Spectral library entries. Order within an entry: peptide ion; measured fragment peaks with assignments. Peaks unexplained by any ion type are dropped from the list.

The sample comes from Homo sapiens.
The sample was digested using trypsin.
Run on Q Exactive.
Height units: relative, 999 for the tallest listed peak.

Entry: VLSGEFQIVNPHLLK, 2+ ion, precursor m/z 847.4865
101.071 | 167 imm(Q); 102.056 | 395 imm(E); 110.072 | 396 imm(H); 120.081 | 760 imm(F); 129.102 | 441 y1-H2O+; 130.087 | 174 y1-NH3+; 147.112 | 596 y1+; 185.165 | 999 a2+;
213.160 | 734 b2+; 260.198 | 162 y2+; 274.104 | 416 int SGE; 282.181 | 560 b3-H2O+; 300.191 | 487 b3+; 486.256 | 124 b5+; 510.341 | 161 y4+; 607.395 | 924 y5+;
721.429 | 492 y6+; 820.503 | 565 y7+; 933.586 | 630 y8+; 1481.805 | 172 y13+
Probability correct: 0.99